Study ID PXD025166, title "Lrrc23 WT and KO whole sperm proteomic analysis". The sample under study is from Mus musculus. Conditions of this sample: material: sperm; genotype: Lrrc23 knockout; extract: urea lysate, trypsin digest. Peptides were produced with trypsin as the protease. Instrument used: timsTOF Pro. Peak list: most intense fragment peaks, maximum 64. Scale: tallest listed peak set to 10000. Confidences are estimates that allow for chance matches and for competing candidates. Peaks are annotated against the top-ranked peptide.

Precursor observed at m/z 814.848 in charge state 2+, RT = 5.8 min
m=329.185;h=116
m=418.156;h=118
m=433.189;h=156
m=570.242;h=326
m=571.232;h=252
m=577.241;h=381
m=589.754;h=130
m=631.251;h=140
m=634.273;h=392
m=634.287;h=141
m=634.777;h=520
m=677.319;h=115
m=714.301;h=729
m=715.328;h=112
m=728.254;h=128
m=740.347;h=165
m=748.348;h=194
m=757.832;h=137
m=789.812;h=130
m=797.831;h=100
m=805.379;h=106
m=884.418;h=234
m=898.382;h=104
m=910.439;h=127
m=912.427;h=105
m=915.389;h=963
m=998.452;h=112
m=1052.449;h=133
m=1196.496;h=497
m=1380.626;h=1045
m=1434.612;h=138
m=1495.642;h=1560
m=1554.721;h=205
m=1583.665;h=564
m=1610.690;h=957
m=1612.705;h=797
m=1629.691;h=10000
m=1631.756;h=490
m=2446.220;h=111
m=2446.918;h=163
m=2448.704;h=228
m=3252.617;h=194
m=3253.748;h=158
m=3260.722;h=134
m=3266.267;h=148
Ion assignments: 433.189 (y4), 577.241 (y6), 714.301 (y7), 884.418 (y9), 998.452 (y10), 1434.612 (y14), 631.251 (b5), 915.389 (b8), 1052.449 (b9), 570.242 (b10^2+), 1196.496 (b11), 634.273 (b12^2+), 1380.626 (b13), 1495.642 (b14), 728.254 (b6-NH3), 898.382 (b8-NH3), 589.754 (b11-H2O^2+), 634.777 (b12^2+ isotope)
Sequence: (cam)-HGSYENAVHSGALDD
Estimated probability: 0.50
Not ruled out: H(cam)GSYENAVHSGALDD (prob. 0.15); HGSYE(cam)NAVHSGALDD (prob. 0.05)
The site of the modification is ambiguous.
Neutral mass: 1627.681 Da